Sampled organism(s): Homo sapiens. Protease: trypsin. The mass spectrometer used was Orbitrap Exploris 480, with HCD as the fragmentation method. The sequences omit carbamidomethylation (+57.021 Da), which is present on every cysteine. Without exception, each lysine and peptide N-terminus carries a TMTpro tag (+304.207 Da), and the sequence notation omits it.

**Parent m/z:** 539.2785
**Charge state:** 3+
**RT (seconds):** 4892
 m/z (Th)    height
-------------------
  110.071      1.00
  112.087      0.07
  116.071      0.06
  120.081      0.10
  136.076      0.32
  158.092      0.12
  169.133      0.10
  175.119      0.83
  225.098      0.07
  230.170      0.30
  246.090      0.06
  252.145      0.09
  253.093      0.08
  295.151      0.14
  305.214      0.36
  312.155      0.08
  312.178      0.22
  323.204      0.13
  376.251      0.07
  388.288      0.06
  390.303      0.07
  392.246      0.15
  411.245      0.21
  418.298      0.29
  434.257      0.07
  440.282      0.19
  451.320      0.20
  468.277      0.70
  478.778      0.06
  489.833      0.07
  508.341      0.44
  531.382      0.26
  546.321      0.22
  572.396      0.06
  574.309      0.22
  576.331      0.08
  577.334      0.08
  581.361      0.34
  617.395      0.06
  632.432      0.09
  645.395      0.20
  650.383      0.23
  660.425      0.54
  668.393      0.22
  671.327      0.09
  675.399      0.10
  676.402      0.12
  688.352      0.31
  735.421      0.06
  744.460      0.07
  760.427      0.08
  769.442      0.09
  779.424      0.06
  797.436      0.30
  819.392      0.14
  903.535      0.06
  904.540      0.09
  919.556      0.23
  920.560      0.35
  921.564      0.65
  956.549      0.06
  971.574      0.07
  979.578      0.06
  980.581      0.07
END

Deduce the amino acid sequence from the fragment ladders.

The precursor, m/z 539.2785 with charge state 3+, has neutral mass 1614.814 Da.

y ions in order from the C-terminus, measured from water plus a proton (19.018):
y1 175.119: +156.101 = R
y2 312.178: +137.059 = H
y3 411.245: +99.067 = V
y4 574.309: +163.064 = Y
y5 688.352: +114.043 = N
y6 819.392: +131.040 = M
Going from the last y ion to the whole peptide (MH+): 796.43 = an unresolved gap

Here is the b series, read from the N-terminus and starting from a proton (1.007):
b1 468.277: +467.270 = Y with the terminal +304.21
b2 581.361: +113.084 = L/I
b3 668.393: +87.032 = S
b4 797.436: +129.043 = E

Peptide: YLSEMNYVHR | calculated mass: 1614.815 Da. Telling L from I takes more than these masses.

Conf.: 99%
Interpreted peaks: 110.071 immonium H, 112.087 immonium R-NH3, 136.076 immonium Y, 158.092 y1-NH3, 175.119 y1, 246.090 int. MN, 295.151 y2-NH3, 305.214 tag ion, 312.178 y2, 411.245 y3, 440.282 a1, 468.277 b1, 574.309 y4, 581.361 b2, 650.383 b3-H2O, 668.393 b3, 671.327 y5-NH3, 688.352 y5, 769.442 a4, 779.424 b4-H2O, 797.436 b4, 819.392 y6
Apparently also in the isolation window: LLEPVDHGK, charge 3, m/z 539.33; its peaks: 451.320 y1, 508.341 y2, 531.382 b2, 645.395 y3, 660.425 b3, 760.427 y4, 956.549 y6, 971.574 b6